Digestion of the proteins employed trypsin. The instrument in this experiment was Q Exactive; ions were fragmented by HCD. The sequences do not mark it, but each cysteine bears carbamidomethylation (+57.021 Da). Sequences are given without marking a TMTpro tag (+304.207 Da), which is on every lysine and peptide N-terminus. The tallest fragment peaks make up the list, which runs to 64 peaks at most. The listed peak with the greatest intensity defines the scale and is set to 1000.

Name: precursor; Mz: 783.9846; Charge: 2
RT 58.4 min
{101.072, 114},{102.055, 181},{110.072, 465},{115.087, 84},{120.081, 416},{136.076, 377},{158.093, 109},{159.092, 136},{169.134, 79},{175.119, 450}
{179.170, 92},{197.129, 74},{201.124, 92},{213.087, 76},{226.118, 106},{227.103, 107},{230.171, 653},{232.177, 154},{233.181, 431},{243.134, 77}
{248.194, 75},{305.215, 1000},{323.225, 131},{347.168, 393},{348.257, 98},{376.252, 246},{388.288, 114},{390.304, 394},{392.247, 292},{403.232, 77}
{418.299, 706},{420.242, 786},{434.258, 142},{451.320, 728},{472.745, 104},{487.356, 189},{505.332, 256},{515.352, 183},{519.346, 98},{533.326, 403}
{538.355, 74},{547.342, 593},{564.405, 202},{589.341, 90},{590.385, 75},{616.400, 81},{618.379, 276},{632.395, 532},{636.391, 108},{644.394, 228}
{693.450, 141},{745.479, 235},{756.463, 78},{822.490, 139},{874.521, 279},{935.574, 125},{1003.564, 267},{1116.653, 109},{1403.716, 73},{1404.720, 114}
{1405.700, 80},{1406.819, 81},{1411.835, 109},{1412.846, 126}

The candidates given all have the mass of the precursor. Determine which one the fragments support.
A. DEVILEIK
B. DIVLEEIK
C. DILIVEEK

The answer is B. In terms of matched b and y ions, the counts are 7 for A, 12 for B and 4 for C.

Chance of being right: 0.99
Assigned peaks:
| m/z | ion |
|---|---|
| 102.06 | immonium E |
| 305.22 | whole tag |
| 392.25 | a1 |
| 403.23 | y4-NH3^2 |
| 420.24 | b1 |
| 451.32 | y1 |
| 505.33 | a2 |
| 533.33 | b2 |
| 564.41 | y2 |
| 632.40 | b3 |
| 693.45 | y3 |
| 745.48 | b4 |
| 822.49 | y4 |
| 874.52 | b5 |
| 935.57 | y5 |
| 1003.56 | b6 |
| 1116.65 | b7 |